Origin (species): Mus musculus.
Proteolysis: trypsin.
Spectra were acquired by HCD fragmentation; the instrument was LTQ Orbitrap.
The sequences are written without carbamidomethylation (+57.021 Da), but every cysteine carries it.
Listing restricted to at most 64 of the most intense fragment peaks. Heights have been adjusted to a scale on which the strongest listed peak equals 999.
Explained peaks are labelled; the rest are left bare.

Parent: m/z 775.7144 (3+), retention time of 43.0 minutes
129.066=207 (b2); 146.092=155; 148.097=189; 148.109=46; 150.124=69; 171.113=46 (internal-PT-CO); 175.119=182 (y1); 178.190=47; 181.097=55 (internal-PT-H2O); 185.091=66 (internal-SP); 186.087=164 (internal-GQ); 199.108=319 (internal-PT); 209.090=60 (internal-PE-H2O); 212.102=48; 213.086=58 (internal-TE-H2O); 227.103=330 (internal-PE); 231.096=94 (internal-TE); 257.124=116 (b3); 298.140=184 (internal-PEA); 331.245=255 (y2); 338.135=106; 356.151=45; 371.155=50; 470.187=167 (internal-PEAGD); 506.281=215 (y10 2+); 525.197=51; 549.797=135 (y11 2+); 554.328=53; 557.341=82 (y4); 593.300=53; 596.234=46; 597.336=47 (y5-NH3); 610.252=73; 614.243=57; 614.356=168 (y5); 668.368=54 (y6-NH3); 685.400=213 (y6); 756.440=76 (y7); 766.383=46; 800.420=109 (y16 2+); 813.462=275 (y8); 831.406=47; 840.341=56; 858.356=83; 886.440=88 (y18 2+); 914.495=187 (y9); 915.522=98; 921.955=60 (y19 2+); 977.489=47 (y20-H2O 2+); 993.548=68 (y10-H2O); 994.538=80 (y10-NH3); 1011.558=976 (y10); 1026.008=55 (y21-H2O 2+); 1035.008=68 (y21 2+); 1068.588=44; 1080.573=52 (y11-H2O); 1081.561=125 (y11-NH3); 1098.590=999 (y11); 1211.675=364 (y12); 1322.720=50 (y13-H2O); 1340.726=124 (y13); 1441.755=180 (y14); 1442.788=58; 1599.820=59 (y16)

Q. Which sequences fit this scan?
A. AGQPEAGDGTTEISPTGAAGPEK(me2)R [good]